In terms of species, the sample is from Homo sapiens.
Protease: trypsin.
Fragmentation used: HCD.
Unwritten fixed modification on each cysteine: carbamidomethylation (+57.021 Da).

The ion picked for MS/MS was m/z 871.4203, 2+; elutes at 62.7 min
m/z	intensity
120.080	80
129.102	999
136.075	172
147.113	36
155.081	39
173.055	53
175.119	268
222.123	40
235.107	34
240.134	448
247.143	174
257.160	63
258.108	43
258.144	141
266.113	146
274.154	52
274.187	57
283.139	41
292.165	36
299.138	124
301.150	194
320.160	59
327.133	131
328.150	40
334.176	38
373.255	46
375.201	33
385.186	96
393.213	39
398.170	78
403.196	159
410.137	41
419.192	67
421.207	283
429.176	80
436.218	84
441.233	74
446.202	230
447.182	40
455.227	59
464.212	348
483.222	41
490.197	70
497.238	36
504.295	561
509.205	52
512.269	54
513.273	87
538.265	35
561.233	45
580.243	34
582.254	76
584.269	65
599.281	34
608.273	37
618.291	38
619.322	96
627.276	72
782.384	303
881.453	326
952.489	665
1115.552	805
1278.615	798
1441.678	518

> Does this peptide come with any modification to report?
Yes. Modification(s): carbamylation on the N-terminus.

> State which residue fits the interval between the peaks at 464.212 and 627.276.
The spacing comes out at 163.064. That corresponds to tyrosine (Y), residue mass 163.063.

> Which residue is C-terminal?
Arginine, R.

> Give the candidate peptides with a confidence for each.
1. [Carbamyl]-EKYYYAVYDMVVR (0.99)

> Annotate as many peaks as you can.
[(1115.552, "y9+"), (1278.615, "y10+"), (952.489, "y8+"), (504.295, "y4+"), (1441.678, "y11+"), (464.212, "b3+"), (881.453, "y7+"), (782.384, "y6+"), (175.119, "y1+"), (446.202, "b3-H2O+"), (301.150, "b2+"), (136.075, "immonium Y"), (327.133, "int YY"), (299.138, "int YY-CO"), (619.322, "y5+"), (436.218, "a3+"), (398.170, "int YYA"), (441.233, "y7++"), (627.276, "b4+"), (490.197, "int YYY"), (257.160, "y2-NH3+"), (455.227, "int KYY"), (274.187, "y2+"), (173.055, "b1+"), (509.205, "int VYDM"), (373.255, "y3+"), (561.233, "int YYYA"), (410.137, "int YDM"), (283.139, "b2-H2O+"), (447.182, "b3-NH3+"), (334.176, "int YAV"), (618.291, "int KYYY"), (497.238, "int YYAV"), (292.165, "int KY"), (599.281, "a4+"), (235.107, "int YA")]

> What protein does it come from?
Laminin subunit beta-1 (LAMB1, P07942), residues 256 to 268.

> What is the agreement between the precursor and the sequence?
Calculated m/z 871.4163 implies an error of +4.5 ppm.

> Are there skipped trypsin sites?
1, after K2.

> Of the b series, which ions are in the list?
b1, b2, b3 and b4.